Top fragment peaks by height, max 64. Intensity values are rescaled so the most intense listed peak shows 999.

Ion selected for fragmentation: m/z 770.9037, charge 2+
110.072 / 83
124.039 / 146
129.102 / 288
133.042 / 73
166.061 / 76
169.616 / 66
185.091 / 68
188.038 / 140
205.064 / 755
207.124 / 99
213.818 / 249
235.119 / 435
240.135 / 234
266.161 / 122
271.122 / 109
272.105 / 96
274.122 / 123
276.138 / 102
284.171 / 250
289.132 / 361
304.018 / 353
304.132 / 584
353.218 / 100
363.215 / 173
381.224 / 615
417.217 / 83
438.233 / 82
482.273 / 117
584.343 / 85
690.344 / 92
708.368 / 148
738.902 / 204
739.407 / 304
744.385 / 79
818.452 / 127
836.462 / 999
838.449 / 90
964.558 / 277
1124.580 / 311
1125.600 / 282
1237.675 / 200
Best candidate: GM(+15.99)VLC(+57.02)KPGSITPHK (prob. 99%)
Explained intensity: 76% | Bond coverage: 9 of 13 | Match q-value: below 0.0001 | Source protein: Elongation factor Tu (tuf, A0AAI8QHM7) | Protein's organism: Helicobacter cinaedi | Observed mass: 1539.793 Da | Residues the ladder does not order: G1-M2, G8-I10, H13-K14
Ion assignments: 836.46 [y8], 205.06 [b2], 381.22 [y3], 304.13 [b3], 235.12 [int PH], 289.13 [int C(+57.02)K], 1124.58 [y10], 739.41 [y7], 129.10 [y1-H2O], 964.56 [y9], 284.17 [y2], 240.14 [b3-CH4SO], 738.90 [precursor-CH4SO^2+], 1237.68 [y11], 363.22 [y3-H2O], 818.45 [y8-H2O], 274.12 [int LC(+57.02)], 266.16 [y2-H2O], 482.27 [y4], 276.14 [a3], 353.22 [b4-CH4SO], 207.12 [int PH-CO], 110.07 [imm(H)], 417.22 [b4], 133.04 [imm(C(cam))]

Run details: The biological material was derived from Helicobacter cinaedi CCUG 18818 = ATCC BAA-847. Experimental condition: strain: ATCC BAA-847. The proteins had been digested by trypsin. MS instrument: Q Exactive HF.